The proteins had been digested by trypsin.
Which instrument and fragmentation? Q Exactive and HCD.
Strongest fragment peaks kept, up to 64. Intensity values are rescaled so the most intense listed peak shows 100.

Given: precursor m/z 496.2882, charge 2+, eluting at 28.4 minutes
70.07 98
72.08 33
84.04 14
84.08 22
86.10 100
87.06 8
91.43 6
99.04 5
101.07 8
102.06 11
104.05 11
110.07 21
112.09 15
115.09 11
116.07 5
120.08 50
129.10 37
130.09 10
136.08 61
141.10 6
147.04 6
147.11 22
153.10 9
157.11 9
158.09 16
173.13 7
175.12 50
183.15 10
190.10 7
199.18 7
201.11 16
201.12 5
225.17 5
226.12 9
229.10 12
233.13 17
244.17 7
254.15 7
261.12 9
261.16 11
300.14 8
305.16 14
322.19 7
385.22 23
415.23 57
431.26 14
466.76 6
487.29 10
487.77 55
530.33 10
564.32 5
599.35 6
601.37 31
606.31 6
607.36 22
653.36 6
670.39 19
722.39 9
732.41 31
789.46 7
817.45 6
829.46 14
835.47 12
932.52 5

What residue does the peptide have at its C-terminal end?
R = arginine.

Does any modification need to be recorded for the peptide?
Modifications to report: none.

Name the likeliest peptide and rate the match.
1. RLDTLAFR (very high)

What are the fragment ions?
86.10  L/I immonium
112.09  R-17 immonium
120.08  F immonium
157.11  y1-18
158.09  y1-17
175.12  y1
305.16  y2-17
322.19  y2
385.22  b3
487.29  precursor-18^2
487.77  precursor-17^2
599.35  b5
607.36  y5
653.36  b6-17
670.39  b6
722.39  y6
789.46  a7
817.45  b7
835.47  y7
Likely also present: YPMAVGLNK, 2+, precursor 496.77. Ions: y1 147.11, b2 261.12, y2 261.16, y4 431.26, y5 530.33, y6 601.37, y7 732.41, y8 829.46